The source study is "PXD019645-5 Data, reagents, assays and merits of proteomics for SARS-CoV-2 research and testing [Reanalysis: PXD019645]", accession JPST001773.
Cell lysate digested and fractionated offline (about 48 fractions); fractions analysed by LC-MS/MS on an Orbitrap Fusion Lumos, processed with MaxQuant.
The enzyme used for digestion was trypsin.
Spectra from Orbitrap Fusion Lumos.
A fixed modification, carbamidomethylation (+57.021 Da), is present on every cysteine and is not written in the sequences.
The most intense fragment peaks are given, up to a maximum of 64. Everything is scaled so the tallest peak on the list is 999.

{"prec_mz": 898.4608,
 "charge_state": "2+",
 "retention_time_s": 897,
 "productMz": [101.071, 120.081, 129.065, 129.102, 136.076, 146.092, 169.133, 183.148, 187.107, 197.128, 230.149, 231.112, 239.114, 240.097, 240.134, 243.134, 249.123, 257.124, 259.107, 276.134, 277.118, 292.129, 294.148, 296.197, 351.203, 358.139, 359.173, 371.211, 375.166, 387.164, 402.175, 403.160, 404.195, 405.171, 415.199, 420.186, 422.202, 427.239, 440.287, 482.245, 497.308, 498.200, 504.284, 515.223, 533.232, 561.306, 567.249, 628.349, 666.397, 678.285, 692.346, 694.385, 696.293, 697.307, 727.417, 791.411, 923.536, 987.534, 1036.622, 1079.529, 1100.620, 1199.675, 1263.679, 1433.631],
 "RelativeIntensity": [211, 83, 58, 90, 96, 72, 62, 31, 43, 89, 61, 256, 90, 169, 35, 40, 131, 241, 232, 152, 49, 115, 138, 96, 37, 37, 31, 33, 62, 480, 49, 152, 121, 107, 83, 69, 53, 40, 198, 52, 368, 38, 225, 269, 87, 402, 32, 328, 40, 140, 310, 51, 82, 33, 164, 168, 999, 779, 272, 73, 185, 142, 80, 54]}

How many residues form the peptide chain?
Residues: 15.

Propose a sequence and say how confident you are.
1) EFQQYLPVVMGPLM(+15.99)K (firm, 99%)

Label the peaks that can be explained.
| m/z | ion |
|---|---|
| 101.071 | imm Q |
| 120.081 | imm F |
| 129.102 | y1-H2O |
| 136.076 | imm Y |
| 169.133 | int(PV-CO) |
| 197.128 | int(PV) |
| 230.149 | y2-CH4SO |
| 249.123 | a2 |
| 257.124 | int(QQ) |
| 259.107 | b2-H2O |
| 276.134 | int(FQ) |
| 277.118 | b2 |
| 292.129 | int(QY) |
| 294.148 | y2 |
| 296.197 | int(PVV) |
| 387.164 | b3-H2O |
| 404.195 | int(FQQ) |
| 415.199 | int(GPLM(+15.99)) |
| 420.186 | int(QQY) |
| 427.239 | int(PVVM) |
| 440.287 | y4-CH4SO |
| 497.308 | y5-CH4SO |
| 504.284 | y4 |
| 515.223 | b4-H2O |
| 533.232 | b4 |
| 561.306 | y5 |
| 628.349 | y6-CH4SO |
| 678.285 | b5-H2O |
| 692.346 | y6 |
| 696.293 | b5 |
| 727.417 | y7-CH4SO |
| 791.411 | y7 |
| 923.536 | y9-CH4SO |
| 987.534 | y9 |
| 1036.622 | y10-CH4SO |
| 1100.620 | y10 |
| 1263.679 | y11 |

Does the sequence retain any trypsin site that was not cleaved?
None.

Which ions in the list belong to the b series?
b2, b4 and b5.